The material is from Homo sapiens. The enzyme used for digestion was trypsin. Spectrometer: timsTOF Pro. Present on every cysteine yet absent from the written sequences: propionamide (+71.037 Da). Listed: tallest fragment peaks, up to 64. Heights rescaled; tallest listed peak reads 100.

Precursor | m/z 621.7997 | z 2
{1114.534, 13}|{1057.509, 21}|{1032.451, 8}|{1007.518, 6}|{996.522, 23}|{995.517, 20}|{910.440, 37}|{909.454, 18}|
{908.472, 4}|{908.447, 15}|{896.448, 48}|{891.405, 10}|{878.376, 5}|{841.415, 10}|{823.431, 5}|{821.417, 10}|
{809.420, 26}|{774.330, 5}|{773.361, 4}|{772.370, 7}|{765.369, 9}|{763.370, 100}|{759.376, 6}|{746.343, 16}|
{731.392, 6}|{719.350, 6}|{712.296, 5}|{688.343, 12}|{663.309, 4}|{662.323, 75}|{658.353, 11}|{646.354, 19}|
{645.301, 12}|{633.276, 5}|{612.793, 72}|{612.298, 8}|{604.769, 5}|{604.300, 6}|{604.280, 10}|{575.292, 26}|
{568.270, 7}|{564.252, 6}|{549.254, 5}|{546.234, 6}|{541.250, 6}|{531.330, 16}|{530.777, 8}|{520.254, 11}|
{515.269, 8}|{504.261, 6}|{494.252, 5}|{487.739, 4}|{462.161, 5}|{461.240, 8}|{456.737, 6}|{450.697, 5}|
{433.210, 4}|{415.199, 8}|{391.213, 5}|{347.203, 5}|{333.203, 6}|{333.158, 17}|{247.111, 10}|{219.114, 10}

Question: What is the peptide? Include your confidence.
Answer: QGFFTSNNATR
Estimated confidence: 0.99
Other possibilities: n/a

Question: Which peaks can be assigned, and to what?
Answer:
ion	m/z
y3	347.203
y5	575.292
y6	662.323
y7	763.370
y8	910.440
y9	1057.509
y10	1114.534
b3	333.158
y6-NH3	645.301
y7-NH3	746.343
y9-H2O++	520.254
y10-NH3++	549.254
b5-NH3	564.252
b8-H2O	878.376
prec-H2O++	612.793

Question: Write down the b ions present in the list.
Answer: b3.

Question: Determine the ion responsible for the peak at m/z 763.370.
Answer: The signal at m/z 763.370 is annotated y7: the last 7 residues (TSNNATR), charge 1+.

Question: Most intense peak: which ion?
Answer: m/z 763.370 corresponds to y7, i.e. the last 7 residues (TSNNATR), charge 1+.

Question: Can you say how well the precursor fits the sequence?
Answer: From the calculated m/z, 621.7967, an error of +4.8 ppm follows.